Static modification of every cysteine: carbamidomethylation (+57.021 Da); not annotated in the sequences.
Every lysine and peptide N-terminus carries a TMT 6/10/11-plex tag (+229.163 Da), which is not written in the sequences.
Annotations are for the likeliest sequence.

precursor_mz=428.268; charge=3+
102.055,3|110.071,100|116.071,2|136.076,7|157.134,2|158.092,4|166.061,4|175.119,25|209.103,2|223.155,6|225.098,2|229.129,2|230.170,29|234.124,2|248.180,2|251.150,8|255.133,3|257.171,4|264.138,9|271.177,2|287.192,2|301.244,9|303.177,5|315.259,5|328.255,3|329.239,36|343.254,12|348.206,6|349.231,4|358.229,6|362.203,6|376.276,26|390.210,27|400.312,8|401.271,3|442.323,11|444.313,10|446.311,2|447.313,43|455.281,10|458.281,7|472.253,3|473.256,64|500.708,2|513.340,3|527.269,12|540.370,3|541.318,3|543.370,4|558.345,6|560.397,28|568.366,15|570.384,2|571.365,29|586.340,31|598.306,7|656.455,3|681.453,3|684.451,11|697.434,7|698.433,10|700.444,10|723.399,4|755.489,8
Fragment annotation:
- 110.07: H immonium
- 223.16: IH-CO internal
- 230.17: cleaved tag
- 251.15: IH internal
- 349.23: y4++
- 358.23: b1
- 362.20: b4++
- 376.28: y1
- 447.31: y2
- 473.26: b2
- 543.37: y3-NH3
- 558.35: a3
- 560.40: y3
- 586.34: b3
- 723.40: b4
Peptide call: QDIHLAK - 99%
Elemental formula: C52[13C]8H101N13[15N]2O15; Explained intensity: 50%; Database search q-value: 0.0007; Residues whose order the peaks leave open: none

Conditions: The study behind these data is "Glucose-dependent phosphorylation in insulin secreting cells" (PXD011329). Sample organism: Rattus norvegicus. Sample conditions: strain: INS-1E; material: cell lysate; medium: Krebs-Ringer bicarbonate HEPES buffer; multiplexed conditions: high glucose 16.7 mM and low glucose 2.5 mM at 5, 30 and 60 min. Digestion enzyme: trypsin. The data come from LTQ Orbitrap Elite.